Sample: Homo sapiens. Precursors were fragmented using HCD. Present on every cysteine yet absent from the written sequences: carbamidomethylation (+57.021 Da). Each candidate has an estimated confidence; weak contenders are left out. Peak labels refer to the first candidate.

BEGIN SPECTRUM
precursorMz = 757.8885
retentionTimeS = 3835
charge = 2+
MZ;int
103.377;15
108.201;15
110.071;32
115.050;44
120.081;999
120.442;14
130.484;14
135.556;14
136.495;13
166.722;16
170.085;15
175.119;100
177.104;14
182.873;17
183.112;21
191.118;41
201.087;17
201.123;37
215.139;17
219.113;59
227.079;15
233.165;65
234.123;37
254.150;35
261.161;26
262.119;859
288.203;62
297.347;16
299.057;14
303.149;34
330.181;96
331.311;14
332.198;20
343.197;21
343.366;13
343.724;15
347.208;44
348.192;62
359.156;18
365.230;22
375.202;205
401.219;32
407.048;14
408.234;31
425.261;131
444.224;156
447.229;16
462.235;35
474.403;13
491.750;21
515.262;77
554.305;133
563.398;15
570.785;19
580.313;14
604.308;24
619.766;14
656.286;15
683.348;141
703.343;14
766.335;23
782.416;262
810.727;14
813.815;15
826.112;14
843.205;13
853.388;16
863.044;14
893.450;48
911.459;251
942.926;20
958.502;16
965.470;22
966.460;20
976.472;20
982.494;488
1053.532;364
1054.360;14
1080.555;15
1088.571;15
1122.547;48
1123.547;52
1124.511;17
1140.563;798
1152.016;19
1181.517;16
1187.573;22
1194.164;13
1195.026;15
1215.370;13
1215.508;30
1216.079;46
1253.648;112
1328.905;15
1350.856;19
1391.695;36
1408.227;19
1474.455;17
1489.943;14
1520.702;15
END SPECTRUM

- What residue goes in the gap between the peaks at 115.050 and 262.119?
  The step is 147.069; phenylalanine (F) has residue mass 147.068 and matches it.

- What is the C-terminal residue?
  Arginine (R).

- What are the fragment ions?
  175.119: y1
288.203: y2
425.261: y3
554.305: y4
683.348: y5
782.416: y6
911.459: y7
982.494: y8
491.750: y8²⁺
1053.532: y9
1140.563: y10
570.785: y10²⁺
1253.648: y11
115.050: b1
262.119: b2
375.202: b3
462.235: b4
604.308: b6
408.234: y3-NH3
893.450: y7-H2O
447.229: y7-H2O²⁺
965.470: y8-NH3
1122.547: y10-H2O
1123.547: y10-NH3
444.224: b4-H2O
515.262: b5-H2O
234.123: a2
347.208: a3
183.112: int LS-H2O
201.087: int AE
201.123: int LS
233.165: int FL-CO
261.161: int FL
330.181: int FLS-H2O
343.197: int LSAA
348.192: int FLS
359.156: int SAAE
110.071: imm(H)
120.081: imm(F)

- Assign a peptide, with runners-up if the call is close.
  [+43.0058]-AFLSAAEVEEHLR 99%